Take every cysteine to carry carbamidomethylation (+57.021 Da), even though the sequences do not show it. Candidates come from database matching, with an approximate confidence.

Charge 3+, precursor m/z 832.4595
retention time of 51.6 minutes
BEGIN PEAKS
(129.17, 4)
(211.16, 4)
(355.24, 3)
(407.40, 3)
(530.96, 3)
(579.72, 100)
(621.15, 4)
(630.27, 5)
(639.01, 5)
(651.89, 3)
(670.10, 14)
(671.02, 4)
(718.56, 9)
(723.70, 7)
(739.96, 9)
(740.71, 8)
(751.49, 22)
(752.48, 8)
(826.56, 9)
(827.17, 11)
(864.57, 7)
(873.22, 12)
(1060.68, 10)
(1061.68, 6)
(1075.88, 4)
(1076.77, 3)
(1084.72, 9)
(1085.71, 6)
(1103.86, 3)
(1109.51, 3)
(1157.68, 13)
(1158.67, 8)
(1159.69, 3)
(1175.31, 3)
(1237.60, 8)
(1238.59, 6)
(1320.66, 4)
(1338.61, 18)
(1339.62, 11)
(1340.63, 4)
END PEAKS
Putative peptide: DSSPATRPAPEKTPPVLPAPLTPR
Confidence: 90%
Other candidates: n/a
Mods: none
Calculated mass: 2494.3544 Da
Error: +0.9 ppm
Matched intensity: 73%
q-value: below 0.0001
Protein match: Centrosomal protein of 170 kDa protein B (Cep170b, Q80U49)
Residues: 508-531
Precursor neutral mass: 2494.357 Da
Labelled peaks: y11 2+ at 579.72; y7 at 751.49; b13 at 1338.61; b13 2+ at 670.10; y11 at 1157.68; b17 2+ at 873.22; b13 M+1 at 1339.62; y10 at 1060.68; b14 2+ at 718.56; prec-H2O 3+ at 826.56; y11 M+1 at 1158.67; b12 at 1237.60; y7 M+1 at 752.48; y8 at 864.57; b12 M+1 at 1238.59; y10 M+1 at 1061.68; b13-H2O at 1320.66; y10 2+ at 530.96; y3-H2O at 355.24; b11 at 1109.51

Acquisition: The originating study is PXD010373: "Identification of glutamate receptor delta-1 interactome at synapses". The biological material was derived from Mus musculus. Sample details: strain: Swiss; material: brain synaptic membrane fraction; time: postnatal day 15; extract: immunoprecipitation, on-bead tryptic digest. The enzyme used for digestion was trypsin. Instrument and fragmentation method: Orbitrap Fusion Lumos, HCD. Expect fragment mass errors of up to 0.5 m/z.